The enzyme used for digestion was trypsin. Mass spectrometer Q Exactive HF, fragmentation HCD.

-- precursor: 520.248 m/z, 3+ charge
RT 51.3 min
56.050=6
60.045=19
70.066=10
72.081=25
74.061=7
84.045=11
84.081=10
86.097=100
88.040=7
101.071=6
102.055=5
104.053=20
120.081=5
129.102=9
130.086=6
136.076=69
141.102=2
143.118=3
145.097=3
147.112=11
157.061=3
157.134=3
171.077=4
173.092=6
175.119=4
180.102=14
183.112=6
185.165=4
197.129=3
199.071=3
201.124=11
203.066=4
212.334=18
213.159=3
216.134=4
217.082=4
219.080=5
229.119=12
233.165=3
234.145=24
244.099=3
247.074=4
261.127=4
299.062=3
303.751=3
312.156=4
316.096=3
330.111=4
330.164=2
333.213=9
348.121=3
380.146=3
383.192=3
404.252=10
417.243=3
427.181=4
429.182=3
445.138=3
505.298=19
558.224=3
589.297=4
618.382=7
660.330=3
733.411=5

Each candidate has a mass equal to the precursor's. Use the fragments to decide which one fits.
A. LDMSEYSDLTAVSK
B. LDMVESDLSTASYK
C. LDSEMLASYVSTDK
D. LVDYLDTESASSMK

A, peptide LDMSEYSDLTAVSK. A count of matched b and y ions gives 9 for A, 3 for B, 3 for C and 3 for D.

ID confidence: firm
What each peak is: [(60.045, "imm S"), (72.081, "imm V"), (74.061, "y1++"), (84.045, "imm E-H2O"), (84.081, "imm K-NH3"), (86.097, "imm L/I"), (88.040, "imm D"), (102.055, "imm E"), (104.053, "imm M"), (129.102, "y1-H2O"), (130.086, "y1-NH3"), (136.076, "imm Y"), (145.097, "int. TA-CO"), (147.112, "y1"), (173.092, "int. TA"), (199.071, "int. SE-H2O"), (201.124, "a2"), (203.066, "int. SD"), (216.134, "y2-H2O"), (217.082, "int. SE"), (219.080, "int. MS"), (229.119, "b2"), (234.145, "y2"), (247.074, "int. DM"), (312.156, "int. DLT-H2O"), (330.111, "int. MSE-H2O"), (330.164, "int. DLT"), (333.213, "y3"), (348.121, "int. MSE"), (380.146, "int. SEY"), (404.252, "y4"), (429.182, "b4-H2O"), (505.298, "y5"), (558.224, "b5-H2O"), (618.382, "y6"), (733.411, "y7")]